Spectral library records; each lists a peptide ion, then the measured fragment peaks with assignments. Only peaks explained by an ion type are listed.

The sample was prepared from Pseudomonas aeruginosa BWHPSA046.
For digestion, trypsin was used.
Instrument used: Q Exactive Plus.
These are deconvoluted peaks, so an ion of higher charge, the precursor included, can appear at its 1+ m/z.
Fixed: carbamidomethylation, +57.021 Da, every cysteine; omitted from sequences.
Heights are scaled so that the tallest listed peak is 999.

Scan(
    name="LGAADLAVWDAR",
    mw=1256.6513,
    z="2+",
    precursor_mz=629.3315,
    mass=[143.118, 171.113, 175.119, 242.150, 246.157, 315.131, 547.261, 646.334, 717.369, 830.444, 945.469, 1016.508, 1144.584],
    y=[944, 699, 370, 781, 700, 224, 345, 533, 999, 662, 583, 386, 178],
    assignment=["a2", "b2", "y1", "b3", "y2", "internal GAAD", "y4", "y5", "y6", "y7", "y8", "y9", "y11"]
)
Est. probability: 99%

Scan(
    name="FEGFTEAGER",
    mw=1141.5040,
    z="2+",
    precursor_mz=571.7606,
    mass=[84.045, 102.055, 120.081, 158.093, 175.119, 249.123, 277.117, 323.146, 334.141, 432.223, 481.213, 561.260, 662.312, 809.365, 866.397, 995.438],
    y=[130, 165, 981, 89, 445, 654, 266, 142, 123, 120, 87, 119, 271, 222, 999, 155],
    assignment=["imm E-H2O", "imm E", "imm F", "y1-NH3", "y1", "a2", "b2", "y6-NH3^2", "b3", "y4", "b4", "y5", "y6", "y7", "y8", "y9"]
)
Est. probability: 99%

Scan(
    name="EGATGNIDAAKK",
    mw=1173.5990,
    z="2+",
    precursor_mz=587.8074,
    mass=[84.081, 129.103, 147.113, 187.072, 275.208, 341.146, 459.252, 532.304, 578.804, 645.397, 759.432, 816.458, 917.499],
    y=[173, 600, 539, 567, 180, 390, 212, 226, 999, 361, 220, 702, 630],
    assignment=["imm K-NH3", "y1-H2O", "y1", "b2", "y2", "b4-H2O", "y9^2", "y5", "parent-H2O^2", "y6", "y7", "y8", "y9"]
)
Est. probability: 99%